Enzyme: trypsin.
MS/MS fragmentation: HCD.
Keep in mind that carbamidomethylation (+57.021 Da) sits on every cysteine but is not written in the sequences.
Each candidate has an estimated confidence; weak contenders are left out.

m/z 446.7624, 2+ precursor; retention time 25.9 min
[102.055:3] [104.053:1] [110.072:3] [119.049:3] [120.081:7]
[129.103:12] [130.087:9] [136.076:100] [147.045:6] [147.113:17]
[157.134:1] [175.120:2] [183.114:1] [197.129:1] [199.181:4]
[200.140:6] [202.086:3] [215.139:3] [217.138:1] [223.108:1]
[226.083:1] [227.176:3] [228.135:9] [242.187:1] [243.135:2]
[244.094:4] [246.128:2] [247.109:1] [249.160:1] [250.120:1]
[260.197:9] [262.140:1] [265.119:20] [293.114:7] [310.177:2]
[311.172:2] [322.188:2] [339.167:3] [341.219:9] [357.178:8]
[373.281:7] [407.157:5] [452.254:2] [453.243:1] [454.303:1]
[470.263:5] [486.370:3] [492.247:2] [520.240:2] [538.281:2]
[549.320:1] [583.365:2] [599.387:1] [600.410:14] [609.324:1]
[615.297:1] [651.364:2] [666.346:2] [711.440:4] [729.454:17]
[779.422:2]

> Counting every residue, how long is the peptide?
It has 7 residues.

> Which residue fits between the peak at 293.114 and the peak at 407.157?
The two peaks differ by 114.043; this matches asparagine (N), residue mass 114.043.

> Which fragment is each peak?
147.113 (y1 +K), 260.197 (y2 +I), 373.281 (y3 +L), 486.370 (y4 +I), 600.410 (y5 +N), 729.454 (y6 +E), 293.114 (b2 +YE), 407.157 (b3 +N), 520.240 (b4 +I), 129.103 (y1-H2O), 130.087 (y1-NH3), 242.187 (y2-H2O), 711.440 (y6-H2O), 265.119 (a2), 492.247 (a4), 199.181 (internal-IL-CO), 200.140 (internal-NI-CO), 226.083 (internal-EN-H2O), 227.176 (internal-IL), 228.135 (internal-NI), 244.094 (internal-EN), 339.167 (internal-ENI-H2O), 341.219 (internal-NIL), 357.178 (internal-ENI), 454.303 (internal-NILI), 470.263 (internal-ENIL), 102.055 (immonium E), 136.076 (immonium Y)

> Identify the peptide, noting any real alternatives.
  YENILIK 98%

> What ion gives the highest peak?
What appears at m/z 136.076 is immonium Y, namely the immonium ion of tyrosine.

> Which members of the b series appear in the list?
b2, b3 and b4.

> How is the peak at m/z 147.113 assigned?
You are looking at y1 at m/z 147.113, which corresponds to the last residue (K), charge 1+.

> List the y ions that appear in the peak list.
y1, y2, y3, y4, y5 and y6.